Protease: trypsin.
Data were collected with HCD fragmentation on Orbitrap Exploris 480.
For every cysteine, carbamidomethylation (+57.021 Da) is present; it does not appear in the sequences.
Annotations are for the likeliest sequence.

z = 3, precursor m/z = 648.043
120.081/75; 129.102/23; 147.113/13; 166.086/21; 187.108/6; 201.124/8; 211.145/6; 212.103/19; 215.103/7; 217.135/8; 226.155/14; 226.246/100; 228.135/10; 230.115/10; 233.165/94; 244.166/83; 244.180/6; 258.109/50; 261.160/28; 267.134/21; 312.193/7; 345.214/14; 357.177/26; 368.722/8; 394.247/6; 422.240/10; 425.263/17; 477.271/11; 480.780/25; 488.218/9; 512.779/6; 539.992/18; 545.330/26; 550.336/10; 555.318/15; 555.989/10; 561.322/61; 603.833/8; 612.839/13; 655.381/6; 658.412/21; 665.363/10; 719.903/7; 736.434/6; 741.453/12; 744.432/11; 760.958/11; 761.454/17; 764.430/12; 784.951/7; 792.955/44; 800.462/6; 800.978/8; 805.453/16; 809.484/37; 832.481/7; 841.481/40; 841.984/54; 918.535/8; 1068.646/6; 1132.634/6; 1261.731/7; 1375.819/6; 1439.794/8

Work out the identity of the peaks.
120.081: imm(F)
129.102: y1-H2O
147.113: y1
226.155: y2-H2O
233.165: a2
244.166: y2
261.160: b2
312.193: LTP internal
345.214: y3
422.240: PPNI internal
545.330: y5
550.336: PPNIK internal
561.322: y15+++
658.412: y6
665.363: b6-NH3
741.453: y7-CH4SO
744.432: y13++
760.958: y14-CH4SO++
761.454: y14-CH4SO++ M+1
792.955: y14++
805.453: y7
809.484: y15-CH4SO++
832.481: y15-H2O++
841.481: y15++
841.984: y15++ M+1
918.535: y8
1132.634: y10

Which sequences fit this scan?
IFPPNIKDVLM[Oxidation]ISLTPK 0.99